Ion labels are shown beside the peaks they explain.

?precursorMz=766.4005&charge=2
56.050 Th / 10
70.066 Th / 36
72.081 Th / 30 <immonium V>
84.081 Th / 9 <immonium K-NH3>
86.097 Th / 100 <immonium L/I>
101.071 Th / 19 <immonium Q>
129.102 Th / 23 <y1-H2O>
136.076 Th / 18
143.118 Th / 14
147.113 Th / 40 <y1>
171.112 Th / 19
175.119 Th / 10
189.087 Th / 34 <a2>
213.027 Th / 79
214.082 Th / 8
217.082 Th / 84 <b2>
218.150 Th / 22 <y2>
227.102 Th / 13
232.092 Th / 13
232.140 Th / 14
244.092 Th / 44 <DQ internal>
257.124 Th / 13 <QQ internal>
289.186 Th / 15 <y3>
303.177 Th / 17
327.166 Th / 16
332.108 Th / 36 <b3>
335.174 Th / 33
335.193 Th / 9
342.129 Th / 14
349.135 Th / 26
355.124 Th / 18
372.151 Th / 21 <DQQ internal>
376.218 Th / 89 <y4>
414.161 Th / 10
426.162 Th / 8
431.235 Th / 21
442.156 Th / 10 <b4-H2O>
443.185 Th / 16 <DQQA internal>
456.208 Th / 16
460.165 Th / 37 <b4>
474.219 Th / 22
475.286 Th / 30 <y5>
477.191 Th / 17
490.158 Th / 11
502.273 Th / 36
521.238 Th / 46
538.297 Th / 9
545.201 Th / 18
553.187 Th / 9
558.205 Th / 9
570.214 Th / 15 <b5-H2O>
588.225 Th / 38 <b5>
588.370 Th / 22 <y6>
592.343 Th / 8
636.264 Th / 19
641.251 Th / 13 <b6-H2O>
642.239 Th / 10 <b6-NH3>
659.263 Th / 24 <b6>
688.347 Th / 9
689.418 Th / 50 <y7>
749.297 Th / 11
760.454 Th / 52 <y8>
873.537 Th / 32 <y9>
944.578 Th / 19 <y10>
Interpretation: SEDQQALATLVSAAK
Conf.: confident, 99%
Alternatives: n/a
PTMs: none
Elemental formula: C64H110N18O25
Precursor error: -1.6 ppm
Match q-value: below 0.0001

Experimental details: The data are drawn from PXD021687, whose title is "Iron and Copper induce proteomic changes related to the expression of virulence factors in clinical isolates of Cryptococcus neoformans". This one is from Cryptococcus neoformans VNI. Sample details: strain: clinical isolate 2807 (VNI); material: cytoplasmic protein extract of yeast cells; medium: minimal medium. The digestion used trypsin. The data come from Q Exactive HF.